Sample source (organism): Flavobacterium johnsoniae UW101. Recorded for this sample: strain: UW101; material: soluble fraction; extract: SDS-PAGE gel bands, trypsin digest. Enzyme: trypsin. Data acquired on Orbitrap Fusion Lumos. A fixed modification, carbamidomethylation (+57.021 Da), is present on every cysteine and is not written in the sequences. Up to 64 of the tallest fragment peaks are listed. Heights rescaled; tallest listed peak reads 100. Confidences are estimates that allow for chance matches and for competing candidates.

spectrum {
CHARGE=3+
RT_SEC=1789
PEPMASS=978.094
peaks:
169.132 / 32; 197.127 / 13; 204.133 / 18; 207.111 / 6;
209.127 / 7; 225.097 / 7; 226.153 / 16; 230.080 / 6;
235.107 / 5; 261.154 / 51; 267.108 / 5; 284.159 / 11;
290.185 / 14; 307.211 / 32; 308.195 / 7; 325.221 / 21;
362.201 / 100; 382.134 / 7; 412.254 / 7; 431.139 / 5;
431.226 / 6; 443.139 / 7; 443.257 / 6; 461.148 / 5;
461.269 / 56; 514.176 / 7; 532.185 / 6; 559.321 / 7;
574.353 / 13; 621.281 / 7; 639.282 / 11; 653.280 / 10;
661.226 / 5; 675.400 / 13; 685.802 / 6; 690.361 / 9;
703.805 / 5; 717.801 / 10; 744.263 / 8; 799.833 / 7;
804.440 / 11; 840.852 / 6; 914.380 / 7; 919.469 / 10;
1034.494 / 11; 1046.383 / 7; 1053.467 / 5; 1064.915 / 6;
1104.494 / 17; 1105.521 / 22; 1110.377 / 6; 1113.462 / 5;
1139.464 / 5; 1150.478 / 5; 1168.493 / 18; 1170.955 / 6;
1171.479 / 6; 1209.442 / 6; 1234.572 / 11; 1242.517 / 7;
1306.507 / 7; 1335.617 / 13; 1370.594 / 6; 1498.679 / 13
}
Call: KPVSFMM[Oxidation]SEDHEYTEADDETIVTGGK - fairly high, 90%; KPVSFM[Oxidation]MSEDHEYTEADDETIVTGGK - very low, 5%
These differ only in where the modification sits.
Modifications: oxidation on M7; Chemical formula: C124H190N30O48S2; Intensity explained: 82%; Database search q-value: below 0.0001; Source protein: DNA helicase RecQ (Fjoh_0281, A5FNA4); Protein's organism: Flavobacterium johnsoniae; Precursor neutral mass: 2931.260 Da; Order not fixed by the main ion series: K1-P2, M7-E9, G25-K26
Fragment assignments, assuming the first:
y4+: 362.201
y5+: 461.269
y3+: 261.154
b3-H2O+: 307.211
int PV-CO: 169.132
y11+: 1105.521
b3+: 325.221
y2+: 204.133
b10+: 1168.493
b10-CH4SO+: 1104.494
b2+: 226.153
int PV: 197.127
y14+: 1498.679
y13+: 1335.617
y6+: 574.353
y7+: 675.400
y12+: 1234.572
y8+: 804.440
int PVS: 284.159
y10+: 1034.494
b11++: 653.280
b12++: 717.801
y9+: 919.469
b6+: 690.361
b5+: 559.321
int EDH: 382.134
b2-NH3+: 209.127
b4+: 412.254
b3-NH3+: 308.195
b15++: 914.380
y5-H2O+: 443.257
int PVSF: 431.226
int SF-CO: 207.111
b12-CH4SO+: 1370.594
b18++: 1064.915
b14-H2O++: 840.852
b20-H2O++: 1170.955
int SF: 235.107
int HE: 267.108
b10-H2O+: 1150.478
int EADD: 431.139
b9+: 1053.467
int DDET: 461.148